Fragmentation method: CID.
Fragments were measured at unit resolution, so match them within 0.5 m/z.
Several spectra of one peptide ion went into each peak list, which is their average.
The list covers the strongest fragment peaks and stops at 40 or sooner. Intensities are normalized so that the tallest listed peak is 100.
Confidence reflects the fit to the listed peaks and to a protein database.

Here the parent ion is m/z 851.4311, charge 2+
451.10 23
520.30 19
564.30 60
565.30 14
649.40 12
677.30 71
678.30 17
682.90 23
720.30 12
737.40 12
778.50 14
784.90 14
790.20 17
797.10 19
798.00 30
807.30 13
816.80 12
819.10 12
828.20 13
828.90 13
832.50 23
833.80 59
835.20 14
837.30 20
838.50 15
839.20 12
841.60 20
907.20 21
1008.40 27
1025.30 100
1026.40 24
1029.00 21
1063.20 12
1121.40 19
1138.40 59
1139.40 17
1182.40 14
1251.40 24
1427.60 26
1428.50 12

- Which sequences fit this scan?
  Q[-17.0265]LILLLC[+57.0215]SEENMQK
Estimated confidence: 99%

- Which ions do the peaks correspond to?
  520.30 -> y4, 1025.30 -> y8, 1138.40 -> y9, 1251.40 -> y10, 682.90 -> y11^2, 451.10 -> b4, 564.30 -> b5, 677.30 -> b6, 837.30 -> b7, 1182.40 -> b10, 1427.60 -> b12, 1121.40 -> y9-NH3, 649.40 -> a6 or y5, 565.30 -> b5 13C, 678.30 -> b6 13C, 1026.40 -> y8 13C, 1139.40 -> y9 13C, 1428.50 -> b12 13C